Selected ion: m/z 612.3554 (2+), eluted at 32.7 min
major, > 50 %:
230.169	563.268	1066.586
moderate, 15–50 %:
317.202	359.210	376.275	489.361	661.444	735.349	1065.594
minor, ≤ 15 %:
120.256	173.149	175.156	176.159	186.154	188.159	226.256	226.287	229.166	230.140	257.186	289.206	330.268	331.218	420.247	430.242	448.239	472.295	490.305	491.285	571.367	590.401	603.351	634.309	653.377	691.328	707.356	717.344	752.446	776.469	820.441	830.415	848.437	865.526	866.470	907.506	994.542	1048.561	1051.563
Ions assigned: [(376.28, "y(1) +K[TMT6plex]"), (489.36, "y(2) +L"), (590.40, "y(3) +T"), (661.44, "y(4) +A"), (776.47, "y(5) +D"), (907.51, "y(6) +M"), (317.20, "b(1) +[TMT6plex]-S"), (448.24, "b(2) +M"), (563.27, "b(3) +D"), (634.31, "b(4) +A"), (735.35, "b(5) +T"), (848.44, "b(6) +L"), (717.34, "b(5)-H2O"), (830.42, "b(6)-H2O"), (289.21, "a(1)"), (420.25, "a(2)"), (707.36, "a(5)"), (820.44, "a(6)"), (603.35, "parent-H2O++"), (230.17, "cleaved tag")]
Candidate: [TMT6plex]-SMDATLK[TMT6plex] (99%)
PTMs: a TMT 6/10/11-plex tag on the N-terminus and a TMT 6/10/11-plex tag on K7; Molecular formula: C47[13C]8H96N10[15N]2O16S; Monoisotopic mass: 1222.6997 Da; Mass error: -2.8 ppm; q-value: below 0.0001; Protein: Charged multivesicular body protein 1b (CHMP1B, Q7LBR1); Position in protein: 98-104; Species: Homo sapiens; Precursor neutral mass: 1222.696 Da

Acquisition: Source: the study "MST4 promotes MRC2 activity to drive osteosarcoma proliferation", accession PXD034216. Sampled organism(s): Homo sapiens. The sample: strain: SaOS-2; material: osteosarcoma cells; tmt mix: MST4 overexpression and empty vector control, three replicates each. Digestion: trypsin. Peptides were fragmented with HCD and the spectra were recorded on Orbitrap Fusion.